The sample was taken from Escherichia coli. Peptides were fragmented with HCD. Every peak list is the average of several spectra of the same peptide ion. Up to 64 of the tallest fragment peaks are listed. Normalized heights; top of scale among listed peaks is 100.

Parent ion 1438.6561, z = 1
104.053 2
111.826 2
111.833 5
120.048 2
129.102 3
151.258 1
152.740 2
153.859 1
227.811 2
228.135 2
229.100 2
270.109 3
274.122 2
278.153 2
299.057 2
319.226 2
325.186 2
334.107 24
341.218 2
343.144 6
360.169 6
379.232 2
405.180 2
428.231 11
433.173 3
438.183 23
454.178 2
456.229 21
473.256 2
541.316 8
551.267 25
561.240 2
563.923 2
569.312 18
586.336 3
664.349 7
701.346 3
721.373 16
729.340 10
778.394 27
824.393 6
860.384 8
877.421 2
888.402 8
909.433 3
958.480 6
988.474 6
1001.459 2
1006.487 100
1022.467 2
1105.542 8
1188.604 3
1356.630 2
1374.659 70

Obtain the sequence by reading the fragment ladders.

The precursor has m/z 1438.6561 and charge 1+, which gives a neutral mass of 1437.649 Da.

y ladder from the C-terminus, baseline water + proton = 19.018:
y2 278.153: +259.135 = tentatively K + M, order unknown
y 438.183: +160.030 = tentatively C + G, order unknown
y 551.267: +113.084 = L/I
y 664.349: +113.082 = L/I
y 721.373: +57.024 = G
y 778.394: +57.021 = G
y 909.433: +131.039 = M
y 1006.487: +97.054 = P
Going from the last y ion to the whole peptide (MH+): 432.17 = an open gap

From a start of one proton (1.007), the b ions read from the N-terminal end:
b 334.107: +333.100 = tentatively M(+15.99) + W, order unknown
b 433.173: +99.066 = V
b 888.402: +455.229 = an open gap

Reading, N- to C-terminus: [333.100]VPMGGLL[160.030][259.135] (unresolved stretches are given as masses). L stands for leucine or isoleucine, which have the same mass.

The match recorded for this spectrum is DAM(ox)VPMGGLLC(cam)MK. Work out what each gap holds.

DAM(ox) weighs 333.099, for the gap of 333.100.
C(cam) weighs 160.031, for the gap of 160.030.
MK weighs 259.135, for the gap of 259.135.
Total: 1437.649 Da calculated, 1437.649 Da from the precursor.

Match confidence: 99%
Labelled peaks: 104.05 is immonium M, 129.10 is y1-H2O, 228.14 is internal GGL, 229.10 is internal PM, 270.11 is b3-CH4SO, 274.12 is internal LC(cam), 278.15 is y2, 334.11 is b3, 341.22 is internal GGLL, 343.14 is internal PMGG, 405.18 is a4, 433.17 is b4, 438.18 is y3, 456.23 is internal PMGGL, 551.27 is y4, 569.31 is internal PMGGLL, 664.35 is y5, 721.37 is y6, 778.39 is y7, 824.39 is b9-CH4SO, 888.40 is b9, 909.43 is y8, 1006.49 is y9, 1188.60 is y11-CH4SO, 1374.66 is p-CH4SO